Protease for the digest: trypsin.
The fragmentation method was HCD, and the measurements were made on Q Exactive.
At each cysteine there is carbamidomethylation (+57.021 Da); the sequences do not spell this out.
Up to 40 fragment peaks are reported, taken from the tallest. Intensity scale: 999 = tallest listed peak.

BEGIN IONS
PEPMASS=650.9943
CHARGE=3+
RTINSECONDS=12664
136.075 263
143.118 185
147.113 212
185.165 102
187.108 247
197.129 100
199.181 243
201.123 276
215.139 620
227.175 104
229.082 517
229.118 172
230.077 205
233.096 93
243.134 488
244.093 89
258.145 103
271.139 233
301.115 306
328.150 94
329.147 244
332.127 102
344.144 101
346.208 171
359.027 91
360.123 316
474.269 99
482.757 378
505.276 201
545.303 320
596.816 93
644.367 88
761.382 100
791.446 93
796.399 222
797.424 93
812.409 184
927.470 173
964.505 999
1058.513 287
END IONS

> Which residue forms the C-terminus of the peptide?
It is lysine (K).

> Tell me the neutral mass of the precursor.
M = (m/z − 1.00728) × 3 = 1949.961 Da.

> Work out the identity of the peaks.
[(147.113, "y1"), (229.082, "b2"), (258.145, "y2-NH3"), (271.139, "AQA internal"), (328.150, "b3"), (329.147, "DVN internal"), (346.208, "y3"), (474.269, "y4"), (545.303, "y5"), (644.367, "y6"), (791.446, "y7"), (812.409, "y14²⁺")]

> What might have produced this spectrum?
* [+42.0106]-ADVNEQKGFEFVAQAQK [high, 90%]

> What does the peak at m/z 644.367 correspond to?
m/z 644.367 represents y6, namely the last 6 residues (VAQAQK), charge 1+.

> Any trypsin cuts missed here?
1 in total, after K7.

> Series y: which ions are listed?
y1, y3, y4, y5, y6, y7 and y14.